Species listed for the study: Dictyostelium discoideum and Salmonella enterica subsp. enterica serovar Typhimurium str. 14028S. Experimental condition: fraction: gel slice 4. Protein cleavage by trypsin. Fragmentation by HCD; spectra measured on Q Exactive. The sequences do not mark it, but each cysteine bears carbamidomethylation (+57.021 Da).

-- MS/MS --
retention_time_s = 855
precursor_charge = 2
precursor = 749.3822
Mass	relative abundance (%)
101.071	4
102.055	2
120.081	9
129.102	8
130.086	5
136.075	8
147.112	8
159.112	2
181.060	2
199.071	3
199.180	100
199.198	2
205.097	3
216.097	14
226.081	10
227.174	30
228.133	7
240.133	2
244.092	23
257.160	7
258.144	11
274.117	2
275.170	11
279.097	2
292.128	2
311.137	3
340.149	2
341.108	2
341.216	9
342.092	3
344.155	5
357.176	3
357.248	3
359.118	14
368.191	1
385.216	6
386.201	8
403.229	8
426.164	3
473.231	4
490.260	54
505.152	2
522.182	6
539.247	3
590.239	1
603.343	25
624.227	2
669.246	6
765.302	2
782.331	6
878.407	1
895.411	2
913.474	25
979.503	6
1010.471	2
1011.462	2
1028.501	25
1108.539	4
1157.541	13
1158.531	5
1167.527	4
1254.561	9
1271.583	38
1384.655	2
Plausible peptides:
* LINEDYFISQQK: 99%
Calculated monoisotopic mass: 1496.7511 Da; Explained intensity: 89%; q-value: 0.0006; Neutral mass: 1496.750 Da; Order not shown by the fragments: Y6-F7
Peak assignments:
199.180 → a2
490.260 → y4
1271.583 → y10
227.174 → b2
913.474 → y7
1028.501 → y8
603.343 → y5
244.092 → internal-NE
359.118 → internal-NED
216.097 → internal-SQ
1157.541 → y9
275.170 → y2
258.144 → y2-NH3
226.081 → internal-NE-H2O
341.216 → b3
1254.561 → y10-NH3
120.081 → F immonium
147.112 → y1
129.102 → y1-H2O
136.075 → Y immonium
386.201 → y3-NH3
403.229 → y3
257.160 → y2-H2O
228.133 → internal-IN
522.182 → internal-NEDY
385.216 → y3-H2O
130.086 → y1-NH3
344.155 → internal-SQQ
473.231 → y4-NH3
101.071 → Q immonium
311.137 → internal-YF
426.164 → internal-DYF
357.176 → internal-INE
539.247 → internal-DYFI
102.055 → E immonium
279.097 → internal-DY
1384.655 → y11
895.411 → b7
341.108 → internal-NED-H2O